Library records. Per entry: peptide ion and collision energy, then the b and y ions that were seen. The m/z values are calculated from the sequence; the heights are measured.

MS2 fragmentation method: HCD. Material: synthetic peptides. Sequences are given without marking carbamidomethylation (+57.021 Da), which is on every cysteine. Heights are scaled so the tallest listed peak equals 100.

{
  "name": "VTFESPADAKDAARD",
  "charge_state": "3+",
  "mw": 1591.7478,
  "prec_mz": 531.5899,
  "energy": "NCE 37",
  "ions": [[515.25, 100, "y(10)^2"], [558.77, 69, "y(11)^2"], [547.25, 35, "y(5)"], [432.22, 33, "y(4)"], [1029.50, 33, "y(10)"], [746.38, 31, "y(7)"], [201.12, 25, "b(2)"], [861.41, 21, "y(8)"], [675.34, 19, "y(6)"], [932.44, 17, "y(9)"], [1116.53, 16, "y(11)"], [623.29, 15, "y(12)^2"], [431.21, 13, "y(8)^2"], [466.73, 13, "y(9)^2"], [373.69, 11, "y(7)^2"], [696.82, 11, "y(13)^2"], [361.18, 5, "y(3)"], [1245.57, 4, "y(12)"], [338.17, 3, "y(6)^2"], [290.15, 2, "y(2)"]]
}

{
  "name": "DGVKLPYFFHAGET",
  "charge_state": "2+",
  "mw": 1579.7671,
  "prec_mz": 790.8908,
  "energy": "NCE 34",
  "ions": [[513.30, 100, "b(5)"], [1068.48, 86, "y(9)"], [514.23, 72, "y(5)"], [272.12, 26, "b(3)"], [400.22, 25, "b(4)"], [661.29, 23, "y(6)"], [1067.56, 18, "b(9)"], [1181.56, 18, "y(10)"], [602.81, 14, "b(10)^2"], [808.36, 14, "y(7)"], [731.36, 10, "b(13)^2"], [920.49, 10, "b(8)"], [534.74, 9, "y(9)^2"], [638.33, 9, "b(11)^2"], [971.43, 7, "y(8)"], [120.07, 6, "y(1)"], [173.06, 6, "b(2)"], [773.42, 6, "b(7)"], [655.33, 5, "y(11)^2"], [666.84, 5, "b(12)^2"], [1309.66, 4, "y(11)"], [610.36, 3, "b(6)"], [1204.61, 3, "b(10)"], [377.17, 2, "y(4)"], [733.38, 2, "y(13)^2"]]
}

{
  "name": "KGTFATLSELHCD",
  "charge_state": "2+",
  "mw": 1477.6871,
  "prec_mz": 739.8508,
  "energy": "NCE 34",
  "ions": [[431.13, 100, "y(3)"], [294.08, 66, "y(2)"], [1048.57, 34, "b(10)"], [935.48, 25, "b(9)"], [760.29, 23, "y(6)"], [186.12, 20, "b(2)"], [544.22, 16, "y(4)"], [974.42, 15, "y(8)"], [873.38, 14, "y(7)"], [287.17, 12, "b(3)"], [593.32, 12, "b(11)^2"], [719.41, 12, "b(7)"], [505.28, 10, "b(5)"], [606.32, 9, "b(6)"], [434.24, 8, "b(4)"], [1185.63, 8, "b(11)"], [134.04, 6, "y(1)"], [806.44, 5, "b(8)"], [1192.53, 5, "y(10)"], [1350.60, 4, "y(12)"], [1293.58, 3, "y(11)"]]
}

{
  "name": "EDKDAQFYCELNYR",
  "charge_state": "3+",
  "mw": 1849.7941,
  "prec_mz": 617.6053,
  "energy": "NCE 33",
  "ions": [[854.38, 100, "y(6)"], [694.35, 59, "y(5)"], [565.31, 49, "y(4)"], [452.23, 30, "y(3)"], [1017.45, 25, "y(7)"], [175.12, 17, "y(1)"], [687.29, 17, "b(6)"], [834.36, 17, "b(7)"], [338.18, 12, "y(2)"], [427.69, 8, "y(6)^2"], [1164.51, 6, "y(8)"], [559.24, 5, "b(5)"], [373.17, 3, "b(3)"], [488.20, 3, "b(4)"], [509.23, 3, "y(7)^2"], [997.43, 3, "b(8)"], [344.15, 2, "b(6)^2"], [245.08, 1, "b(2)"], [417.69, 1, "b(7)^2"], [803.87, 1, "y(12)^2"]]
}

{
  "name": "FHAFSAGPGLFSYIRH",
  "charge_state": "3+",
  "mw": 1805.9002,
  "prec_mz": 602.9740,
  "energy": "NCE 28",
  "ions": [[675.36, 100, "y(5)"], [822.43, 84, "y(6)"], [285.13, 65, "b(2)"], [872.40, 55, "b(9)"], [761.89, 46, "y(14)^2"], [156.08, 40, "y(1)"], [588.33, 37, "y(4)"], [411.72, 36, "y(6)^2"], [436.71, 36, "b(9)^2"], [718.33, 34, "b(7)"], [545.30, 32, "y(9)^2"], [985.49, 30, "b(10)"], [356.17, 25, "b(3)"], [425.26, 19, "y(3)"], [992.53, 18, "y(8)"], [726.38, 17, "y(13)^2"], [573.81, 16, "y(10)^2"], [493.25, 15, "b(10)^2"], [652.84, 14, "y(12)^2"], [312.18, 13, "y(2)"], [338.18, 12, "y(5)^2"], [661.31, 11, "b(6)"], [1089.58, 10, "y(9)"], [609.32, 8, "y(11)^2"], [826.42, 8, "b(15)^2"], [935.51, 8, "y(7)"], [503.24, 7, "b(4)"], [408.20, 6, "b(8)^2"], [468.26, 6, "y(7)^2"], [590.27, 6, "b(5)"], [1146.61, 6, "y(10)"], [294.67, 4, "y(4)^2"], [566.78, 3, "b(11)^2"], [830.42, 3, "y(15)^2"], [1132.56, 3, "b(11)"]]
}

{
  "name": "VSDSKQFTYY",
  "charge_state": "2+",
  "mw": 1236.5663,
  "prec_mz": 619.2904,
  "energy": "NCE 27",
  "ions": [[893.44, 100, "b(8)"], [182.08, 93, "y(1)"], [345.14, 93, "y(2)"], [1138.51, 62, "y(9)"], [1051.47, 59, "y(8)"], [1056.50, 50, "b(9)"], [187.11, 46, "b(2)"], [792.39, 27, "b(7)"], [936.45, 22, "y(7)"], [645.32, 18, "b(6)"], [849.41, 17, "y(6)"], [447.22, 14, "b(8)^2"], [389.17, 8, "b(4)"], [517.26, 7, "b(5)"], [302.13, 6, "b(3)"], [528.75, 6, "b(9)^2"], [446.19, 5, "y(3)"], [721.32, 5, "y(5)"], [396.70, 3, "b(7)^2"], [425.21, 2, "y(6)^2"], [569.76, 2, "y(9)^2"], [593.26, 1, "y(4)"]]
}